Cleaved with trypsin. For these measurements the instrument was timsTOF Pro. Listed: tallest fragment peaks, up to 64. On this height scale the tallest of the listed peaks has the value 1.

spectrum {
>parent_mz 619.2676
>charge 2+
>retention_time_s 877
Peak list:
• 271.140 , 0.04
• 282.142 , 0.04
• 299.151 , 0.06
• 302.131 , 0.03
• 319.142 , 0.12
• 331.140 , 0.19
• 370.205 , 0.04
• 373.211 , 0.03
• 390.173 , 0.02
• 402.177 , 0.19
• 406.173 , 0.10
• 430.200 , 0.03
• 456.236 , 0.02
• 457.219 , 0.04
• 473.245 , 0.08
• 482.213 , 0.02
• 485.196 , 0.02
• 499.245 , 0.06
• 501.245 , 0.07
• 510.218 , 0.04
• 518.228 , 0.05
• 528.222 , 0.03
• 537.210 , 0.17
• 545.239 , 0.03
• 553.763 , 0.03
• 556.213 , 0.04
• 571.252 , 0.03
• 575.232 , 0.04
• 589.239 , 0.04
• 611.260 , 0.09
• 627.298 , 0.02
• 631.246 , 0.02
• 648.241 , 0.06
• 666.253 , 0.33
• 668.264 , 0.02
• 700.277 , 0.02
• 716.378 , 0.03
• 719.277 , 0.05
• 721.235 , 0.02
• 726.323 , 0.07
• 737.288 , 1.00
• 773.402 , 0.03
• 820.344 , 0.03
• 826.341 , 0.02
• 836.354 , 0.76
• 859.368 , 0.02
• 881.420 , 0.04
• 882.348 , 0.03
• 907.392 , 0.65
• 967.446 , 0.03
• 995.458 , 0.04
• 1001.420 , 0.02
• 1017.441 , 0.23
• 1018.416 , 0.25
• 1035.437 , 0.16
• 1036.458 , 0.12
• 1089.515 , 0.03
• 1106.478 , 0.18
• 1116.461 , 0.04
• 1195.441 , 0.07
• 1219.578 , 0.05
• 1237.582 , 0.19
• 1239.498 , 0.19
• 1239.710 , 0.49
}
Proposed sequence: MAQAVAEMSHY (prob. 99%)
Calculated mass: 1236.5267 Da; Error: -4.9 ppm; Intensity explained: 66%; Cleavages seen: 9 of 10; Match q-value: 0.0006; Measured neutral mass: 1236.521 Da; Peptide ends: one end was not made by the enzyme
Peaks accounted for: [(319.142, "y(2)"), (406.173, "y(3)"), (537.210, "y(4)"), (666.253, "y(5)"), (737.288, "y(6)"), (836.354, "y(7)"), (907.392, "y(8)"), (1035.437, "y(9)"), (518.228, "y(9)^2"), (1106.478, "y(10)"), (331.140, "b(3)"), (402.177, "b(4)"), (501.245, "b(5)"), (648.241, "y(5)-H2O"), (719.277, "y(6)-H2O"), (1017.441, "y(9)-H2O"), (1018.416, "y(9)-NH3"), (545.239, "y(10)-NH3^2"), (271.140, "int. AQA"), (370.205, "int. AQAV")]